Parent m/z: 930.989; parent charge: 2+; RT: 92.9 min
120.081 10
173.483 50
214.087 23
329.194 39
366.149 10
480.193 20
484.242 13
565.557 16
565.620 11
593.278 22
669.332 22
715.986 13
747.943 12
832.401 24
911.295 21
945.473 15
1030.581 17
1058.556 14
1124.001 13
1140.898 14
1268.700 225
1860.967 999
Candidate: FM[+15.9949]ANIPLLLYPQDGPR
Match confidence: almost certain, 99%
Elemental formula: C86H133N21O23S
Bond coverage: 8 of 15
Protein match: Prosaposin (PSAP, P07602)
Organism: Homo sapiens
Precursor neutral mass: 1859.963 Da
Fragment assignments:
y3: 329.194
y6: 669.332
y7: 832.401
y8: 945.473
y9: 1058.556
y11: 1268.700
b3: 366.149
b4: 480.193
b5: 593.278
precursor: 1860.967
F immonium: 120.081

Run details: Biological source: Homo sapiens. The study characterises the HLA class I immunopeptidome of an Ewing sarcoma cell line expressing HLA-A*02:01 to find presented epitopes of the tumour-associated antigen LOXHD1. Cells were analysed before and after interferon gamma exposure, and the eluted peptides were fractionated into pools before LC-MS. Recorded for this sample: run type: fraction series; strain: SK-N-MC expressing HLA-A*02:01; material: cells; health: Ewing sarcoma; treatment: untreated; extract: HLA class I peptides (bb7.2 immunoprecipitation); fraction: 2. The peptides were analyzed without enzymatic digestion. Instrument for these spectra: Orbitrap Fusion.